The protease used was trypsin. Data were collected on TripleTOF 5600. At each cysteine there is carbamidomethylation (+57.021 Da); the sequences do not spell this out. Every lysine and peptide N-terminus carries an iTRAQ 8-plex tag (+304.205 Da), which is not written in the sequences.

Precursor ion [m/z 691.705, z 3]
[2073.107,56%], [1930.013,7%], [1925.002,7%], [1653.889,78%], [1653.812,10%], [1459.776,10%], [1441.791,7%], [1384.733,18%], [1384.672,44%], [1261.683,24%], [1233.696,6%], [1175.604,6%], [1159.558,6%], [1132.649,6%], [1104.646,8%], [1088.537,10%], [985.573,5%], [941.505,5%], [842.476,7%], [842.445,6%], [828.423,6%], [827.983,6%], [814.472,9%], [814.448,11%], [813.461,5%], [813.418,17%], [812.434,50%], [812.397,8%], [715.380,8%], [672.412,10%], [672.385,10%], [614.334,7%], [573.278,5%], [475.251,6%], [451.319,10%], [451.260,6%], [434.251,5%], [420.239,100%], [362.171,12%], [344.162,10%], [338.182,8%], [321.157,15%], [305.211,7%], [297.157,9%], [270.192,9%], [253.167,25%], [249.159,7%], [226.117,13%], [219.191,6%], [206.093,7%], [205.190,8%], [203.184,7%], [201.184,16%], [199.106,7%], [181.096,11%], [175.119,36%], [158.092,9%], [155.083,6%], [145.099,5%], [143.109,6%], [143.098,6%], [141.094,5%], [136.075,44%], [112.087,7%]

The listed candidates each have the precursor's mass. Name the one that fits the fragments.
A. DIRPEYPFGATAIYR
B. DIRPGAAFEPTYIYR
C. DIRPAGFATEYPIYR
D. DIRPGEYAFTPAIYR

Best fit: B

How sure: 0.99
Peak identities: immonium R-NH3 112.087 | immonium Y 136.075 | int PG 155.083 | y1-NH3 158.092 | y1 175.119 | int PT-H2O 181.096 | int PT 199.106 | int PGA 226.117 | int IR 270.192 | int PGAA 297.157 | whole tag 305.211 | y2-NH3 321.157 | y2 338.182 | int PTY-H2O 344.162 | int PTY 362.171 | b1 420.239 | y3 451.260 | int PTYI 475.251 | y4 614.334 | y5 715.380 | y6 812.434 | b14-NH3^2 941.505 | b7 985.573 | y8 1088.537 | a8 1104.646 | b8 1132.649 | y9 1159.558 | a9 1233.696 | b9 1261.683 | y12 1384.672 | b11-H2O 1441.791 | b11 1459.776 | y14 1653.889 | parent 2073.107